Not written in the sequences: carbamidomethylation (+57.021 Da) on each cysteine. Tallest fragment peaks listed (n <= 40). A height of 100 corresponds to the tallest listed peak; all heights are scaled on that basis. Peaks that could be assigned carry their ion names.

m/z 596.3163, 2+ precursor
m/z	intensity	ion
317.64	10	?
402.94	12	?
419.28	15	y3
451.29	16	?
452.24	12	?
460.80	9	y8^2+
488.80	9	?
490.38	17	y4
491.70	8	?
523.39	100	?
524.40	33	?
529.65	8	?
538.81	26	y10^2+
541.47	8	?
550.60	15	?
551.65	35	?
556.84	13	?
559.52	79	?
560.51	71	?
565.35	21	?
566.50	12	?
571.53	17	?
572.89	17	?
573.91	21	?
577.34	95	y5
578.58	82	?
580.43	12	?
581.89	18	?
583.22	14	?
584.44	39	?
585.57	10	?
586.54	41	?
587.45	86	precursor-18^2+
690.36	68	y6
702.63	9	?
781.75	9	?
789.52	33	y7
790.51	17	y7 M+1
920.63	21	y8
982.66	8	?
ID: DGVMVLSATHR[Label:13C(6)]
Confidence: 99%
Other candidates: none found
Calculated monoisotopic mass: 1190.6173 Da | Precursor error: +0.6 ppm | Cleavages seen: 7 of 10 | From protein: 5'-AMP-activated protein kinase subunit beta-1 (Prkab1, Q9R078) | Position in protein: 246-256

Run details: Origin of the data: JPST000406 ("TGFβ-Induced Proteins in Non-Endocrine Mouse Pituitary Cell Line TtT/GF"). The material is from Mus musculus. Sample conditions: strain: TtT/GF; material: cultured cells; silac mix: vehicle (light) and TGFβ (heavy); fraction: fraction 16. Digestion enzyme: trypsin. Spectrometer: LTQ Orbitrap. Fragment tolerance: 0.5 m/z.